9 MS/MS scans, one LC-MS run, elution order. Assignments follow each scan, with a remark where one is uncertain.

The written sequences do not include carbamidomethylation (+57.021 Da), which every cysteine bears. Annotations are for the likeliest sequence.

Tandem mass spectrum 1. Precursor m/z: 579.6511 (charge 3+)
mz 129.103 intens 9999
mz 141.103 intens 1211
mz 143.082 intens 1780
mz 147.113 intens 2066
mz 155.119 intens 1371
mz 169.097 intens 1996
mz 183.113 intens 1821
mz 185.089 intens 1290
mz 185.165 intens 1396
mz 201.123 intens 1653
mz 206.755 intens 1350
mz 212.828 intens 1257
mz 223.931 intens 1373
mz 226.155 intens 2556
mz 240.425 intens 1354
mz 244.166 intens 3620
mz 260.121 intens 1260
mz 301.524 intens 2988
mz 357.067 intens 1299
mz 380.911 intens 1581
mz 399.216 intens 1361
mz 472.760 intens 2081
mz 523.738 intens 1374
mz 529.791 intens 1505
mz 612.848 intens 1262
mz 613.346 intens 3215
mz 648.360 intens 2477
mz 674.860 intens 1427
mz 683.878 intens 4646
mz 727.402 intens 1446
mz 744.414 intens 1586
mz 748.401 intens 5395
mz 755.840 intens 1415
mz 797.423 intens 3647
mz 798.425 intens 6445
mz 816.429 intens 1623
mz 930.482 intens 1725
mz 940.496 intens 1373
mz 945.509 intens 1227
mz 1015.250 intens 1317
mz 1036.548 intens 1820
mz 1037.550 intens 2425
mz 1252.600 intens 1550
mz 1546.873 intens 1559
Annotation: 147.113 -> y_1, 244.166 -> y_2, 727.402 -> y_7, 612.848 -> y_12(2+), 648.360 -> y_13(2+), 683.878 -> y_14(2+), 748.401 -> y_15(2+), 143.082 -> b_2, 129.103 -> y_1-H2O, 226.155 -> y_2-H2O
Sequence: AAVEAAQAAARPSGNKPK
Estimated probability: 90%
Runners-up: none found
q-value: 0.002
Observed mass: 1735.931 Da

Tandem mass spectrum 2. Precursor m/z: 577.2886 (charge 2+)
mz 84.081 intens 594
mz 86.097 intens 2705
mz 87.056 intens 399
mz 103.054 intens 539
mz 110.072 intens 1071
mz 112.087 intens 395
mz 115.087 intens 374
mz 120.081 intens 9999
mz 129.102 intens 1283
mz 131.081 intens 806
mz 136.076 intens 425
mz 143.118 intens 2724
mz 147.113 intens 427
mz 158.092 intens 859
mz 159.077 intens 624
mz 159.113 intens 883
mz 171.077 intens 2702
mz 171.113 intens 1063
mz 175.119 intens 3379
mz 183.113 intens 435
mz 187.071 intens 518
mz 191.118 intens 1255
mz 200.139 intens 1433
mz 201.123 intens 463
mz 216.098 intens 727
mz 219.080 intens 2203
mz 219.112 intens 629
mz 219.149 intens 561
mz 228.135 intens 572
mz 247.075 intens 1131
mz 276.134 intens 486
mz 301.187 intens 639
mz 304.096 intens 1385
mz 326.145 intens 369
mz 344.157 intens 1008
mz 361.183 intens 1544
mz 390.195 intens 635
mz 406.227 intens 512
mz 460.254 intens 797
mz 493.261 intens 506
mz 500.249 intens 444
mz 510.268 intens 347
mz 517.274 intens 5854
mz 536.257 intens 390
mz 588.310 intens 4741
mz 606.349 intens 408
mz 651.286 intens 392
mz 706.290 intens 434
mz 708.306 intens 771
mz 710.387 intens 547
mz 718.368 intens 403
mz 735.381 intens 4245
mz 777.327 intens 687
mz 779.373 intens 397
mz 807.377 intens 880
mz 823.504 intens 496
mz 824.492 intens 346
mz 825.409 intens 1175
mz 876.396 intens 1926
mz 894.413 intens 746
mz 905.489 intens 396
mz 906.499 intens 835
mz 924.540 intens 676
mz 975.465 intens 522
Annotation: no assignments
Sequence: unidentified
Observed mass: 1152.563 Da

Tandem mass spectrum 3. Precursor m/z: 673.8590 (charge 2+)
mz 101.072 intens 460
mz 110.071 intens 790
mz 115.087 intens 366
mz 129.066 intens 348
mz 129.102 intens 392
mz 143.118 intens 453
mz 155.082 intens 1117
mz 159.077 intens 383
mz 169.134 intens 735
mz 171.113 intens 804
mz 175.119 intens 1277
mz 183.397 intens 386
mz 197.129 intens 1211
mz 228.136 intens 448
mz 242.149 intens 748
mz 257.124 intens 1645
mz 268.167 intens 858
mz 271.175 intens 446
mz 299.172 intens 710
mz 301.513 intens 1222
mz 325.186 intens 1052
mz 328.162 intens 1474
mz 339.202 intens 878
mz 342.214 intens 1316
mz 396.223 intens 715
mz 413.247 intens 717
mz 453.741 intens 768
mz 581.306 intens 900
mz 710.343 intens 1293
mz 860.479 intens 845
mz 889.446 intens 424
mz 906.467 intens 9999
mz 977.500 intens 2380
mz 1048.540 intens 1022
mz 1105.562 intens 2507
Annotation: 175.119 -> y_1, 906.467 -> y_7, 453.741 -> y_7(2+), 977.500 -> y_8, 1048.540 -> y_9, 129.066 -> b_2, 228.136 -> b_3, 299.172 -> b_4, 889.446 -> y_7-NH3, 101.072 -> a_2, 271.175 -> a_4, 143.118 -> AV-CO internal, 171.113 -> AV internal, 242.149 -> AVA internal
Sequence: GAVAAAVAEFRER
Estimated probability: 50%
Runners-up: something unlisted (confidence 50%)
Observed mass: 1345.703 Da

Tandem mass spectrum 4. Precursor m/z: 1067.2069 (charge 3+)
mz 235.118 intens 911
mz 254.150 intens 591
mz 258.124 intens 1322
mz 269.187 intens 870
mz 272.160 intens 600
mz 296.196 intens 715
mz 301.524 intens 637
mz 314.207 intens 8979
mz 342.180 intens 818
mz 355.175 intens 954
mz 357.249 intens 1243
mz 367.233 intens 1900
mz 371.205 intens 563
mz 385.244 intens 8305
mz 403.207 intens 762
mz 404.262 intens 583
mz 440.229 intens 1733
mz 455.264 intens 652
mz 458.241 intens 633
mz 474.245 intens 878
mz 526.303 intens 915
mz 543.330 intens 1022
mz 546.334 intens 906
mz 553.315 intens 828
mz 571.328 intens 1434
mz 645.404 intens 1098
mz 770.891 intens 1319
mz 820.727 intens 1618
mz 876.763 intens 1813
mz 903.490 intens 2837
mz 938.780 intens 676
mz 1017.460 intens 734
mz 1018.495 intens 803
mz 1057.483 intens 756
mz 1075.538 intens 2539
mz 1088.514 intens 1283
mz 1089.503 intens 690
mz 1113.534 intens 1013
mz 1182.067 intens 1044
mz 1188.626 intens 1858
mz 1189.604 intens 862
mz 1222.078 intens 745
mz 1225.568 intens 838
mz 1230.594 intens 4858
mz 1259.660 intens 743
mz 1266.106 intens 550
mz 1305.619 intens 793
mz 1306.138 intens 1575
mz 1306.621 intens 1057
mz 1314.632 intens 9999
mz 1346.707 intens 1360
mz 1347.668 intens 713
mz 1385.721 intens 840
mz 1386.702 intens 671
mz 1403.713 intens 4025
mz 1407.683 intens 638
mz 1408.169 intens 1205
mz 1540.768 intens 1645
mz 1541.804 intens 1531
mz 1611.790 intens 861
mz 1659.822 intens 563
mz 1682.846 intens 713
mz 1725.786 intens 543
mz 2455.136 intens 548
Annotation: no assignments
Sequence: no confident match
Observed mass: 3198.599 Da

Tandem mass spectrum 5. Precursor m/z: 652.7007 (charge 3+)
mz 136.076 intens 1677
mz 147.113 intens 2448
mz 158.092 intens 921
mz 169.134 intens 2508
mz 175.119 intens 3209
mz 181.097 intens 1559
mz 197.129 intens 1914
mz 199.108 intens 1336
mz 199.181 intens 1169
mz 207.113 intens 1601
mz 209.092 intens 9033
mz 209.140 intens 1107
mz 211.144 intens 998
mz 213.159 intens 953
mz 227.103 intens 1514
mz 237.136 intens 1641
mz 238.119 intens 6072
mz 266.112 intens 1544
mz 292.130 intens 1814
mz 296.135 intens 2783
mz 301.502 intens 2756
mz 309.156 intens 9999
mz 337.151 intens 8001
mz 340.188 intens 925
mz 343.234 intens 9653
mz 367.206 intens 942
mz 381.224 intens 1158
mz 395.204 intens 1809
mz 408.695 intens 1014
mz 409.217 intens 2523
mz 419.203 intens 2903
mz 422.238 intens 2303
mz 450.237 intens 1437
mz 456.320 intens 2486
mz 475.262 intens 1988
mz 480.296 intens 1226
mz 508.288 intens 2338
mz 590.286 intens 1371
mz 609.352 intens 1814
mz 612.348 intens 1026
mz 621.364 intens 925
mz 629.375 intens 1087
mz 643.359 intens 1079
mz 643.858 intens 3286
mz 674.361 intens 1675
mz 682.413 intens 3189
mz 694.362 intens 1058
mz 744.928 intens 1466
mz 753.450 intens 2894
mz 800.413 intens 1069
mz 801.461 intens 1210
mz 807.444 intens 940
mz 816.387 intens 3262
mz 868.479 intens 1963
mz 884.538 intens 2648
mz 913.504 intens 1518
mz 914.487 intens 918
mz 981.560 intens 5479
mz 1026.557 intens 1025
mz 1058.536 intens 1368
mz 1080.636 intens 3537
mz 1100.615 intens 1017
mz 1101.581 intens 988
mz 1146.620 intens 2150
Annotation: no assignments
Sequence: no peptide assigned
Observed mass: 1955.080 Da

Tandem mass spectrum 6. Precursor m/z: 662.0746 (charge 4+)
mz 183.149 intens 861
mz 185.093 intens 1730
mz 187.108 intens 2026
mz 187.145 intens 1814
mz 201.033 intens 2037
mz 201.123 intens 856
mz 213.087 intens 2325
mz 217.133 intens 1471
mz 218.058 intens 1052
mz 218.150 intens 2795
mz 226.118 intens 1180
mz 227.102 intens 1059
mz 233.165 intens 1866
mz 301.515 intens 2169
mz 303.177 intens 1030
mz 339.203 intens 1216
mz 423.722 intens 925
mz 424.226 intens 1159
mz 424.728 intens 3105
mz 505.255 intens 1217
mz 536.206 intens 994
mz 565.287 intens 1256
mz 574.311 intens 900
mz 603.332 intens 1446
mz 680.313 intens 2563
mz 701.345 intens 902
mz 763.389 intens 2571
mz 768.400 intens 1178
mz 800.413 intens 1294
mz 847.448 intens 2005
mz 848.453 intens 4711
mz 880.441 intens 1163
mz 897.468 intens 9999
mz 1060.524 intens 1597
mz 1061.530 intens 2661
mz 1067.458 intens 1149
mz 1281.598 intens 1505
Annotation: 218.150 -> y_2, 574.311 -> y_5, 800.413 -> y_7, 897.468 -> y_8, 218.058 -> b_2, 201.123 -> y_2-NH3, 880.441 -> y_8-NH3, 536.206 -> PEGDH internal
Sequence: GCGPEGDHVFLDLTHLPPEQLDAK
Estimated probability: 60%
Runners-up: something unlisted (confidence 40%)
Observed mass: 2644.269 Da

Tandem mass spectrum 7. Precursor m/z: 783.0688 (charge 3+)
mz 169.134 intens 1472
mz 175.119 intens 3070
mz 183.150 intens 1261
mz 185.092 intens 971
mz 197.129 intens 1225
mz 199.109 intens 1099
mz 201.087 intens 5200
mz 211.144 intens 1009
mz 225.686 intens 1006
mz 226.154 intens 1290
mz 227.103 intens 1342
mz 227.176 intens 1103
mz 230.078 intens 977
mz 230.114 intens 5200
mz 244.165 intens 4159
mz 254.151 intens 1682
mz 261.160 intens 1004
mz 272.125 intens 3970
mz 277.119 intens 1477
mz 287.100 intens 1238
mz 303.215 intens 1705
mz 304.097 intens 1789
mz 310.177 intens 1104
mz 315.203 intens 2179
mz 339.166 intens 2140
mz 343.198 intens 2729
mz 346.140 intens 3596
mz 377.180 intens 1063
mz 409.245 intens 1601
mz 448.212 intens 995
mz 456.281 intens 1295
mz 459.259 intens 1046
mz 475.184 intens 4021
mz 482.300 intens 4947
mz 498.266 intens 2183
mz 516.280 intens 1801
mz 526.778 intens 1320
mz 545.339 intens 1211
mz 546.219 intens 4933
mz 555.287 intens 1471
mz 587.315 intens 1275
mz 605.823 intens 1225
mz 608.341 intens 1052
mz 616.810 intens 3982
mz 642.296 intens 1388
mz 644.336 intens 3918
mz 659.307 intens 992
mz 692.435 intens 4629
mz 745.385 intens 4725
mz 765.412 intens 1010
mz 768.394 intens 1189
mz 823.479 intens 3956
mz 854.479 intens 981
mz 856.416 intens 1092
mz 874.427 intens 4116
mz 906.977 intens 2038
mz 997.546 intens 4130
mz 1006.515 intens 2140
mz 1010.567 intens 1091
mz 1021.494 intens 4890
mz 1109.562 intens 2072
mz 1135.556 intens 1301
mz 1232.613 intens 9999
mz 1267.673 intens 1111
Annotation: no assignments
Sequence: no reliable match
Observed mass: 2346.185 Da

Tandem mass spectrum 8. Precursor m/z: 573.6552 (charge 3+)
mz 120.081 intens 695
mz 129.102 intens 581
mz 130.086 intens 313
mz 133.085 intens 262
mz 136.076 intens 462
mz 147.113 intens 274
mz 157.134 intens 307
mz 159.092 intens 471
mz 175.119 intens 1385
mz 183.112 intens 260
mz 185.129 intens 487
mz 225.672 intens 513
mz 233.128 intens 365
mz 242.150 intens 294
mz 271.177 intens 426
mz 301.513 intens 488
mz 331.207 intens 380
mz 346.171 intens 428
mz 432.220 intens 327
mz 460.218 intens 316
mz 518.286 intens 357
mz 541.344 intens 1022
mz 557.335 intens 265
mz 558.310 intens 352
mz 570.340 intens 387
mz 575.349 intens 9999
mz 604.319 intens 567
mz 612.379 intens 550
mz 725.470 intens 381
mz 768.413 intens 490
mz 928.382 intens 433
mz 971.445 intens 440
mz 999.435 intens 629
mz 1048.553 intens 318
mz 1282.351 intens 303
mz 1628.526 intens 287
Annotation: no assignments
Sequence: no reliable match
Observed mass: 1717.944 Da

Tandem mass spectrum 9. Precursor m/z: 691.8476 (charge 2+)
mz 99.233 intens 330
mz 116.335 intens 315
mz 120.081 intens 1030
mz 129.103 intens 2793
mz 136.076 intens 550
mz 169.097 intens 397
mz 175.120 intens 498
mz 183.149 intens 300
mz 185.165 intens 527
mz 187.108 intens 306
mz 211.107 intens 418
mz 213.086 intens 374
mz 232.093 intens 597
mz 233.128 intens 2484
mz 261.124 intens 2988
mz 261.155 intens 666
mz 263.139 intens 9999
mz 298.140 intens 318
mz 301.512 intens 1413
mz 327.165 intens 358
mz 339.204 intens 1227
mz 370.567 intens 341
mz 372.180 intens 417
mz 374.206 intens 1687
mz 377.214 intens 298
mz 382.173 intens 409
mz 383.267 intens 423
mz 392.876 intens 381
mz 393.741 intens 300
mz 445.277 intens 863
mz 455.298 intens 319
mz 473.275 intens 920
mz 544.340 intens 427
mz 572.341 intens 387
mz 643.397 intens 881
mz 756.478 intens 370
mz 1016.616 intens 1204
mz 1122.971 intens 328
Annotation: no assignments
Sequence: no peptide assigned
Observed mass: 1381.681 Da

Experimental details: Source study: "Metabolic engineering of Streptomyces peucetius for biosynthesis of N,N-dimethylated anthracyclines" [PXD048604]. Sample from Streptomyces peucetius subsp. caesius. Protease used: trypsin. How were the spectra acquired? On Q Exactive HF, using HCD.